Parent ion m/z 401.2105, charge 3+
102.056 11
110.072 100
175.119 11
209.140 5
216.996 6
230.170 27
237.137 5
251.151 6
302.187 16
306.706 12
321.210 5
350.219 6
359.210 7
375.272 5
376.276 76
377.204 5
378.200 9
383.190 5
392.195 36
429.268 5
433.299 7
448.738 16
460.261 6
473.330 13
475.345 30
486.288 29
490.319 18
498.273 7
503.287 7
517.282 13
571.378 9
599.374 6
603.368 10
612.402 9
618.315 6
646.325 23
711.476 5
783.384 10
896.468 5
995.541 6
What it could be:
* (tmt)-LC(cam)LNC(cam)HR, probability 80%
Annotation:
102.056 11 unknown
110.072 100 H immonium
175.119 11 y1
209.140 5 unknown
216.996 6 unknown
230.170 27 whole tag
237.137 5 unknown
251.151 6 unknown
302.187 16 unknown
306.706 12 unknown
321.210 5 unknown
350.219 6 unknown
359.210 7 unknown
375.272 5 unknown
376.276 76 unknown
377.204 5 unknown
378.200 9 unknown
383.190 5 unknown
392.195 36 unknown
429.268 5 unknown
433.299 7 unknown
448.738 16 unknown
460.261 6 unknown
473.330 13 unknown
475.345 30 unknown
486.288 29 unknown
490.319 18 unknown
498.273 7 unknown
503.287 7 b2
517.282 13 unknown
571.378 9 unknown
599.374 6 unknown
603.368 10 unknown
612.402 9 unknown
618.315 6 unknown
646.325 23 unknown
711.476 5 unknown
783.384 10 unknown
896.468 5 unknown
995.541 6 unknown

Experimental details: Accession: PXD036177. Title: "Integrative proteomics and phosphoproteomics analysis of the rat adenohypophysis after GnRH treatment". This sample is of Rattus norvegicus origin. The protein sample was treated with trypsin for digestion. Spectra were acquired by HCD fragmentation; the instrument was Q Exactive HF.